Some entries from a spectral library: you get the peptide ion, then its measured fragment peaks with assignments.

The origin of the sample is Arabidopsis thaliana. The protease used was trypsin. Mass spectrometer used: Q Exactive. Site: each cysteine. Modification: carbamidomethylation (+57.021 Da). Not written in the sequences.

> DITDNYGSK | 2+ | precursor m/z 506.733
[72.082,8] [74.061,6] [imm T] [84.045,4] [84.081,19] [imm K-NH3]
[86.097,46] [imm L/I] [87.056,7] [imm N] [88.040,7] [a1] [102.056,1]
[110.072,2] [120.081,12] [129.102,18] [y1-H2O] [130.086,5] [y1-NH3]
[133.061,1] [136.076,7] [imm Y] [141.102,8] [143.118,2]
[147.113,10] [y1] [156.102,11] [159.113,12] [175.119,6]
[183.112,4] [187.107,5] [201.123,100] [a2] [216.134,1] [y2-H2O]
[217.082,2] [internal TD] [229.118,5] [b2] [230.077,1] [internal DN] [234.145,6] [y2]
[250.119,2] [291.166,12] [y3] [331.125,5] [internal TDN] [337.884,3]
[454.230,7] [y4] [457.251,1] [494.271,4] [568.272,7] [y5]
[643.313,1] [683.296,3] [y6] [784.344,17] [y7] [824.392,5]
Posterior probability: 0.99